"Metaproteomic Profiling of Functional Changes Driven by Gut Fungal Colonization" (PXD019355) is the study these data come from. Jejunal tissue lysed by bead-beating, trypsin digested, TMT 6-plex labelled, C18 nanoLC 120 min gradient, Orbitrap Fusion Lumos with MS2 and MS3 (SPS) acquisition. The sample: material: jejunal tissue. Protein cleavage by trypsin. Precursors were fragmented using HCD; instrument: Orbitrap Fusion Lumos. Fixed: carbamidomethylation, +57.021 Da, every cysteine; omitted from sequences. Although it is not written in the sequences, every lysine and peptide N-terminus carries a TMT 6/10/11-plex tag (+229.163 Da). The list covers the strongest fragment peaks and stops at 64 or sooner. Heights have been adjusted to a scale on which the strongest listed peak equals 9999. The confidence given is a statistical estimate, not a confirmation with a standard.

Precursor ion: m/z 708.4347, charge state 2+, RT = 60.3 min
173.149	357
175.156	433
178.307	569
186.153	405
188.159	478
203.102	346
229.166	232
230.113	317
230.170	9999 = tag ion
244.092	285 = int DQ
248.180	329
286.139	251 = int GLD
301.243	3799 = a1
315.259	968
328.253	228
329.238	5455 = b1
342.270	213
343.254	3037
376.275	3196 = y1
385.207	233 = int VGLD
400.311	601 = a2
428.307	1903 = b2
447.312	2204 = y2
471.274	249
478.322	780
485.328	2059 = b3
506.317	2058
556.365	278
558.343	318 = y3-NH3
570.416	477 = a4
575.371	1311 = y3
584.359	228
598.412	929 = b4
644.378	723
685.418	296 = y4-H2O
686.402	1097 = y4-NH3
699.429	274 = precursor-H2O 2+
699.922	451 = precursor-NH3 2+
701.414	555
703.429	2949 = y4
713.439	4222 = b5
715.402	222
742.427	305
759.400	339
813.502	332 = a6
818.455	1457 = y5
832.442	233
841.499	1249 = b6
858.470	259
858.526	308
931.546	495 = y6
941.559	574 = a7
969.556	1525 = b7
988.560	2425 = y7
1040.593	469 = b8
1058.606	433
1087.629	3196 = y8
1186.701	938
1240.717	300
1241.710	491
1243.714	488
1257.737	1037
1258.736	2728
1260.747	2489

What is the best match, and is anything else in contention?
VVGLDQQAK
Certainty: 99%

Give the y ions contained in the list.
y1, y2, y3, y4, y5, y6, y7 and y8.

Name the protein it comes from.
Mitochondrial ornithine transporter 1 (Slc25a15, Q9WVD5), residues 95 to 103.

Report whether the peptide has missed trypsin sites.
The peptide contains none.